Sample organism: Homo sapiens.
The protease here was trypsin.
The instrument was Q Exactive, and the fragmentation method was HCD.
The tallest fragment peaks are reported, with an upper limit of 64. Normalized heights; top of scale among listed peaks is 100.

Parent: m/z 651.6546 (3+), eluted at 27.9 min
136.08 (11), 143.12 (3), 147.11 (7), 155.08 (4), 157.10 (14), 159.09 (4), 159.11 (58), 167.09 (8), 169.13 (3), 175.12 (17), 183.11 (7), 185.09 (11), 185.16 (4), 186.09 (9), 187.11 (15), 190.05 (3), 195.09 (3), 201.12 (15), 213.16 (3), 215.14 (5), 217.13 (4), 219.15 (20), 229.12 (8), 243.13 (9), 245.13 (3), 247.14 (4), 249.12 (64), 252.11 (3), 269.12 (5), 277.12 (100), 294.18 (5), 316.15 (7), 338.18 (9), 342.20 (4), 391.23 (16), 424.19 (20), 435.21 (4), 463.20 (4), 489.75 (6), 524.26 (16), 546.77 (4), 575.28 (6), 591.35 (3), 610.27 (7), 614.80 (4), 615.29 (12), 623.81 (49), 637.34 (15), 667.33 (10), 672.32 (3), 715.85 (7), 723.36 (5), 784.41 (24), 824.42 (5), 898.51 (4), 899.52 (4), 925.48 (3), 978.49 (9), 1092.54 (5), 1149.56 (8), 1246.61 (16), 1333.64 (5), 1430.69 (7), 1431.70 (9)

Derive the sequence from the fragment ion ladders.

Precursor at m/z 651.6546 and 3+, hence neutral mass 1951.942 Da.

The y series goes from the C-terminus, and its starting value is water plus a proton (19.018):
y1 175.12: +156.10 = R
y2 338.18: +163.06 = Y
y3 524.26: +186.08 = W
y4 637.34: +113.08 = L/I
y5 784.41: +147.07 = F
y6 978.49: +194.08 = H(+57.02)
y7 1092.54: +114.05 = N
y8 1149.56: +57.02 = G
y9 1246.61: +97.05 = P
y10 1333.64: +87.03 = S
y11 1430.69: +97.05 = P
From the final y ion to the full peptide (MH+): 522.26 = a gap, left open

b ions in order from the N-terminus, measured from a proton (1.007):
b2 277.12: +276.11 = a gap, perhaps E + F
b3 424.19: +147.07 = F

Between the cleavages of b 424.19 and y 1430.69, by the precursor mass: 99.08 = V

Together the steps give [276.11 Da]FVPSPGNH[Carbamidomethyl]FLWYR, with each open stretch written as its mass. L is written for L/I.

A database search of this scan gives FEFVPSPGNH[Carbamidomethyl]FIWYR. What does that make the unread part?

276.11 Da is FE, whose residues add up to 276.111.
Total: 1951.937 Da calculated, 1951.942 Da from the precursor.

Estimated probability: 0.90
Matched peaks:
175.12,y1
338.18,y2
524.26,y3
637.34,y4
784.41,y5
978.49,y6
489.75,y6^2
1092.54,y7
546.77,y7^2
1149.56,y8
575.28,y8^2
1246.61,y9
623.81,y9^2
1333.64,y10
667.33,y10^2
1430.69,y11
715.85,y11^2
277.12,b2
424.19,b3
615.29,y9-17^2
249.12,a2
155.08,internal PG
157.10,internal PS-28
185.09,internal PS
219.15,internal FV-28
247.14,internal FV
269.12,internal PGN
463.20,internal PGNH[Carbamidomethyl]
610.27,internal PGNH[Carbamidomethyl]F
723.36,internal PGNH[Carbamidomethyl]FI
136.08,Imm-Y
159.09,Imm-W
1431.70,y11+i